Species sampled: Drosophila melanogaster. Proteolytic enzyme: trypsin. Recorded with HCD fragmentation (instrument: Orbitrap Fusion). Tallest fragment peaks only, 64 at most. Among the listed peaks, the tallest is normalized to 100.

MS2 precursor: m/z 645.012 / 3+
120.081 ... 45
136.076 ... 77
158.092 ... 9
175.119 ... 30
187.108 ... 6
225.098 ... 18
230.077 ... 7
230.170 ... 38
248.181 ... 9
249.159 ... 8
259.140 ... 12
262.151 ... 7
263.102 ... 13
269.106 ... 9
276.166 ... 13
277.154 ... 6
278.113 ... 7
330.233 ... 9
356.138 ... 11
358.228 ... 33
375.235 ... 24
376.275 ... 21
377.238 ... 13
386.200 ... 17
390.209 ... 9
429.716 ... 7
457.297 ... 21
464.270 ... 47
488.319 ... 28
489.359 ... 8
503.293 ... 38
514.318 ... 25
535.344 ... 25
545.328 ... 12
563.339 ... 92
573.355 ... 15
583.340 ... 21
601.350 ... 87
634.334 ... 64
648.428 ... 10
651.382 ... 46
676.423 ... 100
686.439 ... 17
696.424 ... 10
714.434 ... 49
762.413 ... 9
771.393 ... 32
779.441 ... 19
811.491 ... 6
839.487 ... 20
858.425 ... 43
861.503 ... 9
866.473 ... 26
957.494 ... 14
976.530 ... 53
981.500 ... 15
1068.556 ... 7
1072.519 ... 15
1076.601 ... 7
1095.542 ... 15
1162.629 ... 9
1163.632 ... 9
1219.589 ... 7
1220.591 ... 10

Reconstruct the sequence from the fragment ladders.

Precursor: m/z 645.012; charge: 3+; neutral mass: 1932.014 Da.

The y series goes from the C-terminus, and its starting value is water plus a proton (19.018):
y1 175.119: +156.101 = R
y2 262.151: +87.032 = S
y3 390.209: +128.058 = Q
y4 503.293: +113.084 = L/I
y5 634.334: +131.041 = M
y6 771.393: +137.059 = H
y7 858.425: +87.032 = S
y8 957.494: +99.069 = V
y9 1072.519: +115.025 = D
y10 1219.589: +147.070 = F
From: last y ion; to: whole peptide (MH+); difference: 713.43 = a gap (residues unknown)

Start at 1.007 (a proton) and follow the b series from the N-terminus:
b1 358.228: +357.221 = Q with the terminal +229.16
b2 457.297: +99.069 = V
b3 514.318: +57.021 = G
b4 601.350: +87.032 = S
b5 714.434: +113.084 = L/I
b6 861.503: +147.069 = F
b7 976.530: +115.027 = D
b ion 1162.629: +186.099 = possibly W, or S + V (order not shown)

Spectrum assigned to [TMT6plex]-QVGSIFDVSHMLQSR (calc. 1932.009 Da). The mass differences alone cannot distinguish L from I.

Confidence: 0.99
Peak identities:
m/z 120.081: imm(F)
m/z 158.092: y1-NH3
m/z 175.119: y1
m/z 187.108: internal VS
m/z 225.098: internal SH
m/z 230.170: cleaved tag
m/z 262.151: y2
m/z 263.102: internal FD
m/z 269.106: internal HM
m/z 330.233: a1
m/z 356.138: internal SHM
m/z 358.228: b1
m/z 386.200: y6(2+)
m/z 390.209: y3
m/z 429.716: y7(2+)
m/z 457.297: b2
m/z 503.293: y4
m/z 514.318: b3
m/z 573.355: a4
m/z 583.340: b4-H2O
m/z 601.350: b4
m/z 634.334: y5
m/z 686.439: a5
m/z 696.424: b5-H2O
m/z 714.434: b5
m/z 771.393: y6
m/z 858.425: y7
m/z 861.503: b6
m/z 957.494: y8
m/z 976.530: b7
m/z 1072.519: y9
m/z 1162.629: b9
m/z 1163.632: b9 M+1
m/z 1219.589: y10
m/z 1220.591: y10 M+1